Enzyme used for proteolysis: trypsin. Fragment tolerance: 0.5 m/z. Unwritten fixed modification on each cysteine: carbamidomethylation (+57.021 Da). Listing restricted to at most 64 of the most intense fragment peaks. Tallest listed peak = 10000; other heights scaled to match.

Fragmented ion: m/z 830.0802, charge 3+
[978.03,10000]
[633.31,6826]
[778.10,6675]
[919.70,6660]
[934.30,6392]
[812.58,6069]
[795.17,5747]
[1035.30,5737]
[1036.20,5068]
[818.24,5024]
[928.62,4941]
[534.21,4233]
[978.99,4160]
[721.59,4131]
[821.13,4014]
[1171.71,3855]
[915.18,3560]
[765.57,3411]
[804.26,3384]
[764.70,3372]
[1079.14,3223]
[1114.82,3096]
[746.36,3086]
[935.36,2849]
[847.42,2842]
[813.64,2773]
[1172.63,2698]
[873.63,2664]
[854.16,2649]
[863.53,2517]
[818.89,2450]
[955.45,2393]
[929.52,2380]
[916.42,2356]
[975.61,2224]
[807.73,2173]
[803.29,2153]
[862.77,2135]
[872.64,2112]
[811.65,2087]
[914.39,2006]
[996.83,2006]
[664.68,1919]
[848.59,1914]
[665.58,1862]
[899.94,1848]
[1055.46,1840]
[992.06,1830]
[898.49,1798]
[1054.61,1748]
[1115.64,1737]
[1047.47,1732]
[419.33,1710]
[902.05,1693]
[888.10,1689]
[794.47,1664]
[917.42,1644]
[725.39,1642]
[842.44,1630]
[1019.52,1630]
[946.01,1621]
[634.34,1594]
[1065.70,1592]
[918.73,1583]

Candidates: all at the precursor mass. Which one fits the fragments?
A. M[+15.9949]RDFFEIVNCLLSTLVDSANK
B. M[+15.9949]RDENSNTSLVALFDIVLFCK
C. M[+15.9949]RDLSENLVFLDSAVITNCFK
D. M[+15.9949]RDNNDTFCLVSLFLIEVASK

A fits best. Counting the matched b and y ions gives 21 for A, 6 for B, 12 for C and 7 for D.

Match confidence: secure, 99%
Annotation:
- y5+, 534.21
- y6+, 633.31
- y6+ M+1, 634.34
- b10++, 664.68
- b11++, 721.59
- y7+, 746.36
- b12++, 778.10
- b6+, 842.44
- y8+, 847.42
- y8+ M+1, 848.59
- b15++, 928.62
- y9+, 934.30
- y9+ M+1, 935.36
- b7+, 955.45
- b16++, 978.03
- y18++ or b17++, 1035.30
- y10+, 1047.47
- b8+, 1054.61
- b18++, 1079.14
- b19++, 1114.82
- b20++, 1171.71